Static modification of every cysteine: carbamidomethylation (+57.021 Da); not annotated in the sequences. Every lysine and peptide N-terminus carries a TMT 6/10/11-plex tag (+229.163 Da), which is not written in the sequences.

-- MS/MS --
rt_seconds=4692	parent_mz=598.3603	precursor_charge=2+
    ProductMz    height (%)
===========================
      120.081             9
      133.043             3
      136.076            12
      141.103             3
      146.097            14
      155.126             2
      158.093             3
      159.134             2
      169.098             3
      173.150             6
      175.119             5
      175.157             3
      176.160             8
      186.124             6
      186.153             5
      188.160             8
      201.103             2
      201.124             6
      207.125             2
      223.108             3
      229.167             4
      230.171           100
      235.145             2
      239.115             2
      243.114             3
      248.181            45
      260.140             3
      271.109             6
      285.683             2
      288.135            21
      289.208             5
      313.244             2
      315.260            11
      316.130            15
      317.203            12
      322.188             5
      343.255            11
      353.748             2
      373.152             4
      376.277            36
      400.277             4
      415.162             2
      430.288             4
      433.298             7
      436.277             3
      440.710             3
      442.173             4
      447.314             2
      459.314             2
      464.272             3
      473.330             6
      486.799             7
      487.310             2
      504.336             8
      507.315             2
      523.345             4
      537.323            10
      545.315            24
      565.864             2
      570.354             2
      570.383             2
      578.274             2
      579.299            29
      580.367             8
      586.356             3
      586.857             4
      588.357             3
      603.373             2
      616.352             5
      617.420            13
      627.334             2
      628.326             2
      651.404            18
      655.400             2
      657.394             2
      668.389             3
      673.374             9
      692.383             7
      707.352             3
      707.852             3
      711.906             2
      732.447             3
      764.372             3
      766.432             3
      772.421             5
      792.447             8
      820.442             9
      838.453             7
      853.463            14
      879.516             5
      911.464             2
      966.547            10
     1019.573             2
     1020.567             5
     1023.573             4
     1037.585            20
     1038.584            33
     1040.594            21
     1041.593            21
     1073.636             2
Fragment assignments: 376.28 y1 +K | 523.35 y2 +F | 580.37 y3 +G | 651.40 y4 +A | 766.43 y5 +D | 853.46 y6 +S | 343.26 b1 +L | 430.29 b2 +S | 545.32 b3 +D | 616.35 b4 +A | 673.37 b5 +G | 820.44 b6 +F | 315.26 a1 | 588.36 a4 | 792.45 a6 | 120.08 imm. F | 230.17 cleaved tag
Proposed sequence: LSDAGFK 99%
PTMs: only the fixed ones; Formula: C49[13C]8H92N10[15N]2O15; Precursor mass error: +3.9 ppm; Matched intensity: 35%; Bonds covered: 6 of 6; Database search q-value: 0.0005; Source protein: Fibronectin (Fn1, P11276); Position in protein: 2314-2320; Order taken from the database: none

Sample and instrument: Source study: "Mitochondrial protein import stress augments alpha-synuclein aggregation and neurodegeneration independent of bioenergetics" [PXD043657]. Origin (species): Mus musculus. Sample conditions: material: spinal cord, Triton X-100 insoluble fraction; extract: 0.5% Triton X-100 insoluble fraction. The sample was digested using trypsin. What were the spectra measured on? Orbitrap Fusion Lumos.